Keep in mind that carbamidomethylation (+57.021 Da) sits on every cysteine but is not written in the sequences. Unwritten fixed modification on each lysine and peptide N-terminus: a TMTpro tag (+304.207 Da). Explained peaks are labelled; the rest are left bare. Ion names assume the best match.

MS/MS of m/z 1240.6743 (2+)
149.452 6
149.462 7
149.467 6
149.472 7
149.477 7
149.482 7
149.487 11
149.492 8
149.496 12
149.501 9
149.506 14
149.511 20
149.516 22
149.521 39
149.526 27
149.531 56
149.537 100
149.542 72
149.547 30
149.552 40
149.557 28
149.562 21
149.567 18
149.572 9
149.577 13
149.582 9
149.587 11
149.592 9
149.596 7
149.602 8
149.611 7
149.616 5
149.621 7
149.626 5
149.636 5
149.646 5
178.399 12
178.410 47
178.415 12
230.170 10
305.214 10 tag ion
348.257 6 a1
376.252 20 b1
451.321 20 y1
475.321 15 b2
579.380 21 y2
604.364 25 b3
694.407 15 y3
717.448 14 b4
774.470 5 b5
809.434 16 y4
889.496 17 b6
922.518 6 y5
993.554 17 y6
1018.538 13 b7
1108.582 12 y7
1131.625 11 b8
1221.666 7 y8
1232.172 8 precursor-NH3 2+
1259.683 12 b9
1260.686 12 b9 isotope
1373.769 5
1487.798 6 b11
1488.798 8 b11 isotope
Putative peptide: AVELGDELQIDAIDDQK [confident, 99%]
Modified residues: only the fixed ones
Calculated mass: 2479.3303 Da
Mass error: +1.5 ppm
Cleavages seen: 16 of 16
Stretches of unproven order: none

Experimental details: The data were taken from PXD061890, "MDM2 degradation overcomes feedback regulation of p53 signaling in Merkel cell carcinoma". Biological source: Homo sapiens. Enzymatic digestion was performed using trypsin. The instrument in this experiment was Orbitrap Fusion Lumos; ions were fragmented by HCD.